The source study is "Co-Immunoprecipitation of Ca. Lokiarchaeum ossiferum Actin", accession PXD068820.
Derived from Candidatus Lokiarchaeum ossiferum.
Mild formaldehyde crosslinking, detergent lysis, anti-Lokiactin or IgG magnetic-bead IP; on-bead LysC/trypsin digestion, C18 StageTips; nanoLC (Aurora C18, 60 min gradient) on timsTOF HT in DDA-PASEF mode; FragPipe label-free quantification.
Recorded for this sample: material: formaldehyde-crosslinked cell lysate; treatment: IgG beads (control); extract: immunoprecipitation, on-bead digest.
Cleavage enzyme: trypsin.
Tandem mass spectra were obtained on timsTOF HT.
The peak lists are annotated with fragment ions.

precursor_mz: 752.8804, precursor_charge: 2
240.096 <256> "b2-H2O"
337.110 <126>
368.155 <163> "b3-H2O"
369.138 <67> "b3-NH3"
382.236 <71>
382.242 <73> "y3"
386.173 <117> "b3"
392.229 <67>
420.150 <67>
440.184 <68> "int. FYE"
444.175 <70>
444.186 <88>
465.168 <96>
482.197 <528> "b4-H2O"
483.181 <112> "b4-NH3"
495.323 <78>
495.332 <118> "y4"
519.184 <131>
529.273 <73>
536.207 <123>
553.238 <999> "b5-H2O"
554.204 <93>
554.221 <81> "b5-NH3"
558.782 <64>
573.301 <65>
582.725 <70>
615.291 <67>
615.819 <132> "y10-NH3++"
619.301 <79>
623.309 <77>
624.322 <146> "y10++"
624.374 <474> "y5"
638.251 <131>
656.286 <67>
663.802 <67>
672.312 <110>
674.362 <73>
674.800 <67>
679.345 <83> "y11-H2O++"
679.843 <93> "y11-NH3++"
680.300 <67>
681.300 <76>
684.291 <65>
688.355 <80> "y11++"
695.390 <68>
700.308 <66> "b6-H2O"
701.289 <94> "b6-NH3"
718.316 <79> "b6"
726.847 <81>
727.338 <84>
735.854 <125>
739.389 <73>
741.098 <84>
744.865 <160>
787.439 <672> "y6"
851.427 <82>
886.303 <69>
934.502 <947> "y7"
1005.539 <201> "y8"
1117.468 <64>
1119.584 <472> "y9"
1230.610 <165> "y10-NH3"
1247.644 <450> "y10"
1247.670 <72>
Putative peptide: EQQNAFYEILHL - 0.99
Calculated monoisotopic mass: 1503.7358 Da
Matched intensity: 68%
Backbone bonds with an ion: 9 of 11
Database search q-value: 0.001
Protein match: Immunoglobulin G-binding protein A (spa, P38507)
Measured neutral mass: 1503.746 Da
Specificity: one end was not made by the enzyme
Residues the ladder does not order: L10-L12